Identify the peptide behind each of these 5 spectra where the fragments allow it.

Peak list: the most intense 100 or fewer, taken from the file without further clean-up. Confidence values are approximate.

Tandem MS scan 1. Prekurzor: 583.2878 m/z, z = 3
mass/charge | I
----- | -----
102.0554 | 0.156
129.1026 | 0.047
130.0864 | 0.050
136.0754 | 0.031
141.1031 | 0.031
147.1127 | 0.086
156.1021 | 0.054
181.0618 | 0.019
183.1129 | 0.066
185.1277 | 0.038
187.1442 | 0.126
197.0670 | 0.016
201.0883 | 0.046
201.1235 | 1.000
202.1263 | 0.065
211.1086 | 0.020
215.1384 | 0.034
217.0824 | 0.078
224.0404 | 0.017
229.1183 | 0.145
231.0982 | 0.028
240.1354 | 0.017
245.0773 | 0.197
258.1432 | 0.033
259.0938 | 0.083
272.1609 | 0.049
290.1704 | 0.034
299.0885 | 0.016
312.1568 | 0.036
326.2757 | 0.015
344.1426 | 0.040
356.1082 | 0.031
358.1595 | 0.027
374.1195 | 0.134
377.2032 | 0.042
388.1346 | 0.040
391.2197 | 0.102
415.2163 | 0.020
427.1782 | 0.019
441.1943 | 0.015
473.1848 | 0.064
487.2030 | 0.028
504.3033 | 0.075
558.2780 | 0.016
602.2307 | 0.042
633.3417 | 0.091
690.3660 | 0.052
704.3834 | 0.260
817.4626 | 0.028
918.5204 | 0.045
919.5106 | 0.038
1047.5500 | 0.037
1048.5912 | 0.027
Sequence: DIDEEVETLAELTE(me)K
How sure: 0.90
Matched peaks: 102.06 imm E, 129.10 y1-H2O, 130.09 y1-NH3, 147.11 y1, 185.13 internal LA, 187.14 internal TL-CO, 201.09 internal AE, 201.12 a2, 202.13 a2 13C, 211.11 b2-H2O, 215.14 internal TL, 217.08 internal DE-CO, 229.12 b2, 231.10 internal ET, 245.08 internal DE, 259.09 internal EE, 272.16 y2-H2O, 290.17 y2, 344.14 b3, 356.11 internal DEE-H2O, 358.16 internal IDE, 374.12 internal DEE, 391.22 y3, 415.22 internal ETLA, 473.18 b4, 487.20 internal IDEE, 504.30 y4, 602.23 b5, 633.34 y5, 704.38 y6, 817.46 y7, 918.52 y8, 1047.55 y9

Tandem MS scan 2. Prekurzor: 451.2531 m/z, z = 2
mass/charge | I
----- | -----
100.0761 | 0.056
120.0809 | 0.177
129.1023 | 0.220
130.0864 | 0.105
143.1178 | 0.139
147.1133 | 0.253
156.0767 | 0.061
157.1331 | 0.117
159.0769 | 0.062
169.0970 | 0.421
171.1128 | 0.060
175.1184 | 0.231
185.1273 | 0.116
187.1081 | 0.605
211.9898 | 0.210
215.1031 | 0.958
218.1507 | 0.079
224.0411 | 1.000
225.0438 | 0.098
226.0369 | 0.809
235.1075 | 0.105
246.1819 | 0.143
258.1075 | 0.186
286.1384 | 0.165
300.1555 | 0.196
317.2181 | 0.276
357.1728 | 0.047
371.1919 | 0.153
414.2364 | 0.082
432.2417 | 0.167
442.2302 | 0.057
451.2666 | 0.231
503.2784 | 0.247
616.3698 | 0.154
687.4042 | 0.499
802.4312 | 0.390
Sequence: VDALADAVK
How sure: 0.99
Matched peaks: 129.10 y1-H2O, 130.09 y1-NH3, 143.12 internal AV-CO, 147.11 y1, 157.13 internal AL-CO, 171.11 internal AV, 185.13 internal AL, 187.11 a2, 215.10 b2, 246.18 y2, 258.11 internal ADA, 286.14 b3, 300.16 internal DAL, 317.22 y3, 371.19 internal DALA, 414.24 y4-H2O, 432.24 y4, 503.28 y5, 616.37 y6, 687.40 y7, 802.43 y8

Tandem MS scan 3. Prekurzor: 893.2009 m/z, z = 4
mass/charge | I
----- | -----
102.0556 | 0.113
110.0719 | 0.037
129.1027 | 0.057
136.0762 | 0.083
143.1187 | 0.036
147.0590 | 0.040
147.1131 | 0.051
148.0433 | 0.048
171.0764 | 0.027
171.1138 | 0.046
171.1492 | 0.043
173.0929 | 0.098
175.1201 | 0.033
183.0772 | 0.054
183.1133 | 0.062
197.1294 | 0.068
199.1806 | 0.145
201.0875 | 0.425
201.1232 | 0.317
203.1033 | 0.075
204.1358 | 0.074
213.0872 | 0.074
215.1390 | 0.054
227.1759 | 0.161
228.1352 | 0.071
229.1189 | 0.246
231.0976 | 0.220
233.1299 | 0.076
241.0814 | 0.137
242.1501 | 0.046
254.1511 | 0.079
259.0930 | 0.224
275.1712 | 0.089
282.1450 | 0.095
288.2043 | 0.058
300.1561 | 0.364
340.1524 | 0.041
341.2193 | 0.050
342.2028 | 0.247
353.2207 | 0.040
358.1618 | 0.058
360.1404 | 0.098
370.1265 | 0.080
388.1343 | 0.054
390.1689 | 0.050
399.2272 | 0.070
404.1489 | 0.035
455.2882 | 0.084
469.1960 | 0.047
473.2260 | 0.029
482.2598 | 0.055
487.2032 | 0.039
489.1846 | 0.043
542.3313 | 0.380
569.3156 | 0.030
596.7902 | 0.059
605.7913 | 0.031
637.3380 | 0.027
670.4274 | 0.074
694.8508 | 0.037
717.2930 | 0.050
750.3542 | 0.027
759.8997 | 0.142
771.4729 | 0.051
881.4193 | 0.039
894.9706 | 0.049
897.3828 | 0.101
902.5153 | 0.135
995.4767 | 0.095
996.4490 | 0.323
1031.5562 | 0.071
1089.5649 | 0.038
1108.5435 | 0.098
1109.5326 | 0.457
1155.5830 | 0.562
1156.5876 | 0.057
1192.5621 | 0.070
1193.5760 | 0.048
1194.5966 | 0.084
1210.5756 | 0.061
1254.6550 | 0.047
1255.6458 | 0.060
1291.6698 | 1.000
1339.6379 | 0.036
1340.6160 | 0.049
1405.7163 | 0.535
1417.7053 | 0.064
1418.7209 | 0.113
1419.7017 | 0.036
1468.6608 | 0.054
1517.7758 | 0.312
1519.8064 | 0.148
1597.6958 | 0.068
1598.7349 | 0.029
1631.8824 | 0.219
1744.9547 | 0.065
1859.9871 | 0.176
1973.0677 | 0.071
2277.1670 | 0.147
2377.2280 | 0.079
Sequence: DLC[+71.0371]LQ[+0.9840]HDVLTEEELDIILNPYEMTKPGIAGK
How sure: 0.80
Matched peaks: 102.06 imm E, 110.07 imm H, 129.10 y1-H2O, 136.08 imm Y, 143.12 internal GI-CO, 147.11 y1, 171.11 internal GI, 197.13 internal LT-H2O, 199.18 internal II-CO, 201.12 a2, 203.10 internal TE-CO, 204.14 y2, 213.09 internal TE-H2O, 215.14 internal LT, 227.18 internal II, 228.14 internal LN, 229.12 b2, 231.10 internal TE, 241.08 internal EE-H2O, 242.15 internal GIA, 259.09 internal EE, 275.17 y3, 340.15 internal ELD-H2O, 341.22 internal ILN, 342.20 internal LDI, 358.16 internal ELD, 360.14 internal TEE, 370.13 internal EEE-H2O, 388.13 internal EEE, 390.17 internal PYE, 455.29 internal LDII, 473.23 internal LTEE, 487.20 internal EELD, 489.18 internal TEEE, 542.33 y6, 596.79 b10-H2O 2+, 605.79 b10 2+, 637.34 y12-H2O 2+, 670.43 y7, 694.85 y13-NH3 2+, 750.35 internal PYEMTK, 759.90 y14 2+, 771.47 y8, 897.38 b7, 902.52 y9, 996.45 b8, 1031.56 y10, 1109.53 b9, 1192.56 b10-H2O, 1210.58 b10, 1291.67 y12, 1339.64 b11, 1405.72 y13, 1468.66 b12, 1597.70 b13, 1631.88 y15, 1744.95 y16, 1859.99 y17, 1973.07 y18

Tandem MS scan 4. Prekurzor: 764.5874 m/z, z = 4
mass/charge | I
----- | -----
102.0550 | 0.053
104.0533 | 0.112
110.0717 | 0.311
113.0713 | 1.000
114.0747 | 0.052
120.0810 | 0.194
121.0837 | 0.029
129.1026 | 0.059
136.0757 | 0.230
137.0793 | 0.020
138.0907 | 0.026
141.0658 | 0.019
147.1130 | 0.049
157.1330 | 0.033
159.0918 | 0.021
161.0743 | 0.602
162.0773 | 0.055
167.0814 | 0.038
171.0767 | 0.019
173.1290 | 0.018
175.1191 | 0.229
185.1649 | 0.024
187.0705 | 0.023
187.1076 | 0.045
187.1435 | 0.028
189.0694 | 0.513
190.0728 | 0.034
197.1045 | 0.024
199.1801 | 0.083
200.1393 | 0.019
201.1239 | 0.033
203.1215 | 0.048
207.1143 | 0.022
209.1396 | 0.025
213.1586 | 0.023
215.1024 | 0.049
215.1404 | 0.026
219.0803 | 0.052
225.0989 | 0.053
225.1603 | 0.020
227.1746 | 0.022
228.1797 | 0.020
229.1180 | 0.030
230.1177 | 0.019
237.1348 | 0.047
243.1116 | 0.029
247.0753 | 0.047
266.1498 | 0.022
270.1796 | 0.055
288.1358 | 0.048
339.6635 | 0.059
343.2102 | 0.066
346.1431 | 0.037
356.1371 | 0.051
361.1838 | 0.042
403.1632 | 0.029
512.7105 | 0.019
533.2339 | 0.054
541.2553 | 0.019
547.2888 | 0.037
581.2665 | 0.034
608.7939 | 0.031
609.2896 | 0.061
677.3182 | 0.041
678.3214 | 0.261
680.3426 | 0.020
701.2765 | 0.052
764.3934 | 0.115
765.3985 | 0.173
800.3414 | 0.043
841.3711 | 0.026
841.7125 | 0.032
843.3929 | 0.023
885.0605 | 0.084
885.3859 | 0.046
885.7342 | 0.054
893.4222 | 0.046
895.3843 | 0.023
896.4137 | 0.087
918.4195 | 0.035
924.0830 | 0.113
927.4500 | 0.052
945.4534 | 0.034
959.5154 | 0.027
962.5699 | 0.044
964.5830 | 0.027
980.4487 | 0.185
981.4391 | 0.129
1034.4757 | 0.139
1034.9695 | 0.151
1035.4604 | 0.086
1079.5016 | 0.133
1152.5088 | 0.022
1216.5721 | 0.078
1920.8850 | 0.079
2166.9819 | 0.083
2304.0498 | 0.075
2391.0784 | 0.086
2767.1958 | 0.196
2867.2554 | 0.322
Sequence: GMVDMMSHVFEQYFHHVSNTPYQDR
How sure: 0.99
Matched peaks: 102.06 imm E, 104.05 imm M, 110.07 imm H, 120.08 imm F, 121.08 imm F 13C, 136.08 imm Y, 137.08 imm Y 13C, 161.07 a2, 162.08 a2 13C, 175.12 y1, 187.11 internal VS, 189.07 b2, 190.07 b2 13C, 197.10 internal SH-CO, 209.14 internal HV-CO, 215.10 internal VD, 219.08 internal MS, 225.10 internal SH, 237.13 internal HV, 247.08 internal DM, 288.14 b3, 339.66 y5 2+, 346.14 internal MVD, 356.14 internal MSH, 403.16 b4, 581.27 y4, 608.79 y10 2+, 677.32 y11 2+, 678.32 y5, 841.37 y20 3+, 841.71 y20 3+ 13C, 885.06 y21 3+, 893.42 y7, 896.41 y14 2+, 980.45 y8, 1034.48 y16 2+, 1034.97 y16 2+ 13C, 1079.50 y9, 1216.57 y10, 1920.89 y15, 2166.98 y17, 2304.05 y18, 2391.08 y19, 2867.26 y23

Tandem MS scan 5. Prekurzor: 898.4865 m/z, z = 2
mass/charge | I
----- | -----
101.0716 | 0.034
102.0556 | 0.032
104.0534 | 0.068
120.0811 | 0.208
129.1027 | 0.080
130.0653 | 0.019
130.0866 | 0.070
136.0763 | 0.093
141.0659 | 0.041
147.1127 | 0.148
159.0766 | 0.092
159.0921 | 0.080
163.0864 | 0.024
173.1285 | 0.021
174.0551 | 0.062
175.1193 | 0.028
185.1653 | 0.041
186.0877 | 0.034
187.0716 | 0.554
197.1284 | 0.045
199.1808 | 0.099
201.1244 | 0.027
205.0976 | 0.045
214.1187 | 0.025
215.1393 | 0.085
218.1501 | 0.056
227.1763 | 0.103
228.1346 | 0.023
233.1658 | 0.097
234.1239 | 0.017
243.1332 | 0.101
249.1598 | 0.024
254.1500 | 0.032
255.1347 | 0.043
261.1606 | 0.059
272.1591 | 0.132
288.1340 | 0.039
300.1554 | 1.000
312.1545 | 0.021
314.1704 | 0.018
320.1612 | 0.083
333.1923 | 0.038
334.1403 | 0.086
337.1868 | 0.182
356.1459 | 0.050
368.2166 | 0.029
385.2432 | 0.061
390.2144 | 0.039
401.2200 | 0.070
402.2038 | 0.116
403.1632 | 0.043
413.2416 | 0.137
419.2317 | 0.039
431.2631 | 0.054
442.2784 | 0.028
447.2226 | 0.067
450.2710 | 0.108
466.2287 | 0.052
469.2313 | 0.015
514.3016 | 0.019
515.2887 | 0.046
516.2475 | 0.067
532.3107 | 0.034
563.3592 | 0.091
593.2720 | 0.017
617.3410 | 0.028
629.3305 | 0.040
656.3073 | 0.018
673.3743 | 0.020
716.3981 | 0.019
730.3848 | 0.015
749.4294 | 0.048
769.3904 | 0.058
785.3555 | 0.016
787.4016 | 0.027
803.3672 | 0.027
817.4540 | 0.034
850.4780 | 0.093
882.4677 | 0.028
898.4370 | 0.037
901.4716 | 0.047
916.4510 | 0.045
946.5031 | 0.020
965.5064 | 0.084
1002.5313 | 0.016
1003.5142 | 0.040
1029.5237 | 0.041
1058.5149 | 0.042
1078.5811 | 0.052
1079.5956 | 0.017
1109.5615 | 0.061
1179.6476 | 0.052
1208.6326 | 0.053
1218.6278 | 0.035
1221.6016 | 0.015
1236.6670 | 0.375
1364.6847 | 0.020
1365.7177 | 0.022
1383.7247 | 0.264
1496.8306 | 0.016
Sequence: GELLFGTIDTWLIW(kyn)K
How sure: 0.90
Matched peaks: 102.06 imm E, 120.08 imm F, 129.10 y1-H2O, 130.09 y1-NH3, 147.11 y1, 159.08 a2, 159.09 imm W, 187.07 b2, 197.13 internal TI-H2O, 199.18 internal LL-CO, 205.10 internal FG, 215.14 internal TI, 227.18 internal LL, 233.17 internal LF-CO, 243.13 internal EL, 261.16 internal LF, 272.16 a3, 288.13 internal TW, 300.16 b3, 320.16 y2-NH3, 337.19 y2, 385.24 a4, 401.22 internal TWL, 403.16 internal DTW, 413.24 b4, 419.23 internal LFGT, 431.26 internal LLFG, 450.27 y3, 514.30 internal TWLI, 516.25 internal IDTW, 563.36 y4, 617.34 b6, 749.43 y5, 850.48 y6, 946.50 b9, 965.51 y7, 1029.52 b10-H2O, 1078.58 y8, 1179.65 y9, 1218.63 y10-H2O, 1236.67 y10, 1365.72 y11-H2O, 1383.72 y11, 1496.83 y12

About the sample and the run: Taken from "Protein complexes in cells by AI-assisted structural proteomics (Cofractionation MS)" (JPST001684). organism=Bacillus subtilis subsp. subtilis str. 168. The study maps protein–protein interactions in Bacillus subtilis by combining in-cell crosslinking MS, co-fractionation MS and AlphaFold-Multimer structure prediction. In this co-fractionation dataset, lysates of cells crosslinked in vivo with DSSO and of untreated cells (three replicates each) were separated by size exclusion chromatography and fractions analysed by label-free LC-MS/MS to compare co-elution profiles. B. subtilis 168 cells crosslinked in cell with DSSO or untreated, lysed, native size-exclusion co-fractionation, trypsin digestion, C18 cleanup; label-free LC-MS/MS on Q Exactive HF with Ultimate 3000, 90 min gradient; MaxQuant peak lists. Protease: trypsin.